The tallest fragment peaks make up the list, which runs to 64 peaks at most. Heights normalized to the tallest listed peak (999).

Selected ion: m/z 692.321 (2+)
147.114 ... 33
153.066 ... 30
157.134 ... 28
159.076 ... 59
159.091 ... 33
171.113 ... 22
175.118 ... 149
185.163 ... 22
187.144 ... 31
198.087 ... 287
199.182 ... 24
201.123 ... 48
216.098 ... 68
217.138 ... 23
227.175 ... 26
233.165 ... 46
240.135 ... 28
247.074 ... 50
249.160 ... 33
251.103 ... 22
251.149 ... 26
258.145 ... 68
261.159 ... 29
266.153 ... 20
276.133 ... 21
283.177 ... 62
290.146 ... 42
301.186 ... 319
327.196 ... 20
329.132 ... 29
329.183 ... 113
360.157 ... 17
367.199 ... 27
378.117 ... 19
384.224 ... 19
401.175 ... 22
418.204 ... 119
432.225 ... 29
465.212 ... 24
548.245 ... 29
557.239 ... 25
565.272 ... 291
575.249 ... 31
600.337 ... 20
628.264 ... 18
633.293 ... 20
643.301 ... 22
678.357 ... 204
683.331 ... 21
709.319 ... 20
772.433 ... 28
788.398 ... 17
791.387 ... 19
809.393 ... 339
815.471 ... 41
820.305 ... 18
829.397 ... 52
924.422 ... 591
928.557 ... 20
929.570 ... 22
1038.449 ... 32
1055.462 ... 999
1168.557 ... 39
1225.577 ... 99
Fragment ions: 175.118 y1 +R, 290.146 y2 +D, 418.204 y3 +Q, 565.272 y4 +F, 678.357 y5 +L, 809.393 y6 +M, 924.422 y7 +D, 1055.462 y8 +M, 1168.557 y9 +I, 1225.577 y10 +G, 159.076 b2 +AS, 216.098 b3 +G, 329.183 b4 +I, 575.249 b6 +MD, 401.175 y3-NH3, 548.245 y4-NH3, 791.387 y6-H2O, 1038.449 y8-NH3, 198.087 b3-H2O, 557.239 b6-H2O, 301.186 a4, 171.113 int(GI), 233.165 int(LF-CO), 240.135 int(SGI-H2O), 247.074 int(MD), 258.145 int(SGI), 261.159 int(LF), 276.133 int(FQ), 360.157 int(IMD), 378.117 int(MDM)
Likeliest peptide: ASGIMDMLFQDR - 0.99
Modified residues: none; Calculated monoisotopic mass: 1382.6323 Da; Intensity explained: 82%; Backbone bonds with an ion: 10 of 11; Protein's organism: Cricetulus griseus; Neutral mass: 1382.627 Da; Residues whose order the peaks leave open: A1-S2

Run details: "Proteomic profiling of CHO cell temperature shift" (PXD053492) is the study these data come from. Sample organism: Cricetulus griseus. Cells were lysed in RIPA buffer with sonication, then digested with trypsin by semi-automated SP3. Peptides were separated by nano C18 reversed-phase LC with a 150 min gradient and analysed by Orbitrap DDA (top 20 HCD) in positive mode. Recorded for this sample: strain: CHO-K1 (monoclonal antibody producing); material: cells; medium: SFM-II; treatment: temperature shift to 31 °C. enzyme=trypsin. Peptides were fragmented with HCD and the spectra were recorded on Orbitrap Eclipse.